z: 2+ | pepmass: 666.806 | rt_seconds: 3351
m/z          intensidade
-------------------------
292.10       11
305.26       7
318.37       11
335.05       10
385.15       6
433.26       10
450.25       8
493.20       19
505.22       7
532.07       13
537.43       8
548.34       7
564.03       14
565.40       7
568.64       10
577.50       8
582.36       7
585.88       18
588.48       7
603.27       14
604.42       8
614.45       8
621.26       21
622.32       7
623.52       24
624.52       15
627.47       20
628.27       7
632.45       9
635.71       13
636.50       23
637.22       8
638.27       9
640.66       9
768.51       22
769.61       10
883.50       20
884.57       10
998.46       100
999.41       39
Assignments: 305.26 is y3; 335.05 is b2; 433.26 is b3-NH3 or y8-H2O++; 450.25 is b3; 493.20 is y5; 548.34 is b4-NH3; 565.40 is b4; 603.27 is y6-H2O; 621.26 is y6; 622.32 is y6 iso1; 768.51 is y7; 769.61 is y7 iso1; 883.50 is y8; 884.57 is y8 iso1; 998.46 is y9; 999.41 is y9 iso1
Potential peptides: {"YK(carb)DDFQSTSAK": "60%", "(carb)-YKDDFQSTSAK": "30%"}
Same sequence; the site is what is uncertain.

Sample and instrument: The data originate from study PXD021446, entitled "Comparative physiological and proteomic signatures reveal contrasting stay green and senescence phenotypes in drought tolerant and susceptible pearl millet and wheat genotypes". The study covers Triticum aestivum and [Pennisetum] glaucum subsp. monodii. Experimental condition: extract: total protein, SDS-PAGE pre-fractionated, in-gel tryptic digest. The digest was prepared with trypsin. The fragmentation method was CID, and the measurements were made on LTQ Orbitrap Elite. Fragment masses are of low resolution, good to about 0.5 m/z.